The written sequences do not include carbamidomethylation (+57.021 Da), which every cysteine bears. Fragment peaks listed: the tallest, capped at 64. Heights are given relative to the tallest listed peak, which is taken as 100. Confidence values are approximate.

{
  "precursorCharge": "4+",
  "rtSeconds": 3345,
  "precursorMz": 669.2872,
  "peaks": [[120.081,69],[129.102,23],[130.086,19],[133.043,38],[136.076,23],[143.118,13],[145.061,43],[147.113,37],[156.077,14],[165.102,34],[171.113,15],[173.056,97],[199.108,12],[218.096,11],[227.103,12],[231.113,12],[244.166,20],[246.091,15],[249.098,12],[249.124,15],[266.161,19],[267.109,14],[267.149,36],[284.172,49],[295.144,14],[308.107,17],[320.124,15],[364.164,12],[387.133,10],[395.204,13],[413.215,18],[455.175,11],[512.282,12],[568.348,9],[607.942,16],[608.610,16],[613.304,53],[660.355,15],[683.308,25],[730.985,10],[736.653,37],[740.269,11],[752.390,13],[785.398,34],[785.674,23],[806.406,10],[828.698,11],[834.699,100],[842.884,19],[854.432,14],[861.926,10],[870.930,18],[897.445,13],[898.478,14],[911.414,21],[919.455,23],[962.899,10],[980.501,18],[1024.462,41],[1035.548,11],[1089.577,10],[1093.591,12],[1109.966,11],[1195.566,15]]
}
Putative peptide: [Carbamyl]-EFFCPEHSECICHICLVEHK (prob. 0.99)
Modified residues: carbamylation on the N-terminus; Molecular formula: C114H168N32O35S4; Calculated monoisotopic mass: 2673.1233 Da; Bonds covered: 14 of 19; Protein's organism: Homo sapiens; Observed mass: 2673.120 Da; Stretches of unproven order: P5-E6, S8-I11, C15-L16
Peak annotations:
mz,ion
147.113,y1 +K
284.172,y2 +H
413.215,y3 +E
512.282,y4 +V
785.398,y6 +CL
898.478,y7 +I
1035.548,y8 +H
1195.566,y9 +C
842.884,y13++
911.414,y14++ +H
607.942,y14+++
1024.462,y16++ +PE
683.308,y16+++
736.653,y17+++ +C
785.674,y18+++ +F
834.699,y19+++ +F
173.056,b1 +[Carbamyl]-E
320.124,b2 +F
129.102,y1-H2O
130.086,y1-NH3
266.161,y2-H2O
395.204,y3-H2O
145.061,a1
199.108,int PE-CO
227.103,int PE
249.098,int EH-H2O
267.109,int EH
267.149,int FF-CO
295.144,int FF
308.107,int FC
364.164,int PEH
387.133,int CPE
455.175,int FFC
740.269,int PEHSEC
120.081,immonium F
133.043,immonium C(cam)

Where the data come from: Biological source: Homo sapiens. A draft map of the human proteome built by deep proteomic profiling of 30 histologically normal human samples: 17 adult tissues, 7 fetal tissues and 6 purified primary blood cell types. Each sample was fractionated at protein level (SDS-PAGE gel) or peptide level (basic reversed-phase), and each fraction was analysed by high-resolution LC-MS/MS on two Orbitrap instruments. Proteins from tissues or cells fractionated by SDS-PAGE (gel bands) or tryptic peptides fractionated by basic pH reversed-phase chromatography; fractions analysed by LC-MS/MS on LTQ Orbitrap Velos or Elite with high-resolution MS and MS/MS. Protease used: trypsin. The method of fragmentation was HCD.